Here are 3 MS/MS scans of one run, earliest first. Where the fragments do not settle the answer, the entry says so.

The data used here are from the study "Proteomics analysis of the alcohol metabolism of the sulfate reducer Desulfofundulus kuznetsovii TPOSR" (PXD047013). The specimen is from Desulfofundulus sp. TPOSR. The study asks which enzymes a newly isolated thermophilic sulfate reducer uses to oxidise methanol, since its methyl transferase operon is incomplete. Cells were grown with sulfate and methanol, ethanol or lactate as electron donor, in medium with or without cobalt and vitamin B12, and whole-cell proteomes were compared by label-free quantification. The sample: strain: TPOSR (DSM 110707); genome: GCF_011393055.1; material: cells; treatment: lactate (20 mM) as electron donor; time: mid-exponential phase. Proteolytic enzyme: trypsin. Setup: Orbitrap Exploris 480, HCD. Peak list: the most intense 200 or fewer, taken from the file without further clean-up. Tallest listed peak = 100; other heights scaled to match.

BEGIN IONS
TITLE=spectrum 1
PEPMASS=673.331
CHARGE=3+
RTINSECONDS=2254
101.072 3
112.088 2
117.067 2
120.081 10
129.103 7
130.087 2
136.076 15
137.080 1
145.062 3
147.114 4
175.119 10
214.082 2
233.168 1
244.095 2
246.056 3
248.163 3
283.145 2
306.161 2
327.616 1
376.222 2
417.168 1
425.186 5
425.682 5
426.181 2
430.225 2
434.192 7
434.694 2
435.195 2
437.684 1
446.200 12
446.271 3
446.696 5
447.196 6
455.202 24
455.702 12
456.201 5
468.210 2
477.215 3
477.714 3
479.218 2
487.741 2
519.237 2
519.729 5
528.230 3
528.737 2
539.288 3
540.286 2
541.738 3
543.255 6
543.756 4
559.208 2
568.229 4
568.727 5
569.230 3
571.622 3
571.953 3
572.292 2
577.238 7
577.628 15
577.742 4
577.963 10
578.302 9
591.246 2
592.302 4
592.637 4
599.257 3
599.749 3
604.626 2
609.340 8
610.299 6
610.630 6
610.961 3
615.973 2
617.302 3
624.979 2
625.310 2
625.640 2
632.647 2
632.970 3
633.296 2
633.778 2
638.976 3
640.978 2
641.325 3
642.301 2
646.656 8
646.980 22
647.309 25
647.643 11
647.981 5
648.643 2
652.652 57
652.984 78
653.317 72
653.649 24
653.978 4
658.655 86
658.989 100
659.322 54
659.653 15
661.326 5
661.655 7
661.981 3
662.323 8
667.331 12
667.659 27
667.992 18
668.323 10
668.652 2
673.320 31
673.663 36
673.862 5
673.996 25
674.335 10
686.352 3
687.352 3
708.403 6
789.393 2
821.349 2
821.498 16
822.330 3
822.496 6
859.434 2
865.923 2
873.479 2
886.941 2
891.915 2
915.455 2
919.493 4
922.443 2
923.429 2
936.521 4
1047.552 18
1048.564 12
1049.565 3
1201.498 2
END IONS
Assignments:
y1 +R	175.119
y4 +SIA	446.271
y5 +Y	609.340
y6 +V	708.403
y7 +L	821.498
y8 +D	936.521
b2 +QD	244.095
b8	915.455
b9^2 +E(+37.95)	541.738
b10^2 +D	599.257
b16^2	922.443
y5-NH3	592.302
y8-NH3	919.493
y9-H2O^2	543.255
a1	101.072
parent-H2O^3	667.331
parent-NH3^3	667.659
immonium R-NH3	112.088
immonium Y	136.076
immonium Y iso1	137.080
y9-H2O^2 iso1	543.756
parent-NH3^3 iso1	667.992
parent-NH3^3 iso2	668.323
parent-NH3^3 iso3	668.652
y7 iso1	822.496
Plausible peptides:
  QDLMGITREDLVYSIAR, carrying a calcium ion in place of two protons (+37.947 Da) at an undetermined site - 50%

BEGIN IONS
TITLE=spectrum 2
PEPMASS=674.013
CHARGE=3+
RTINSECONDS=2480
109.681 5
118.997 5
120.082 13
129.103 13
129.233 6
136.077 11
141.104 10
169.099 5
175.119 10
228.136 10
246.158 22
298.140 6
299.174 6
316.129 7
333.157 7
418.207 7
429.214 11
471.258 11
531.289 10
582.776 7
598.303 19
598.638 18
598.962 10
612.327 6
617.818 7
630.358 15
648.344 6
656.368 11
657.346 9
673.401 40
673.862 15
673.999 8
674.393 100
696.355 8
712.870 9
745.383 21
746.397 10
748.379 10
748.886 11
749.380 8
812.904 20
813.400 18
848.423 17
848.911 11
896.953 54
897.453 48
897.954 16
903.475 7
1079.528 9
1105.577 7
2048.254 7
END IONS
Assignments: -
Plausible peptides: none found

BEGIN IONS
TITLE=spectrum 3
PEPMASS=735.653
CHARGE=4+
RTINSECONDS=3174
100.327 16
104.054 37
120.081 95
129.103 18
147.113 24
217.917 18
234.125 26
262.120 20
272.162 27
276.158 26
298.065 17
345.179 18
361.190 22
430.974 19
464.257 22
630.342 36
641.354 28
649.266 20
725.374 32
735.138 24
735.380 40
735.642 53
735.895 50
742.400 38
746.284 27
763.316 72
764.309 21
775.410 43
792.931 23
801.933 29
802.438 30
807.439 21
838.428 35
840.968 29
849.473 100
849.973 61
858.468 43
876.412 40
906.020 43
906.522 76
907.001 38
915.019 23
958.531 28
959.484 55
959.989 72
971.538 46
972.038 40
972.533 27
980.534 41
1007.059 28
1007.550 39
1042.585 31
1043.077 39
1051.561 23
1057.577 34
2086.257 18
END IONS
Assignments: -
Plausible peptides: no confident match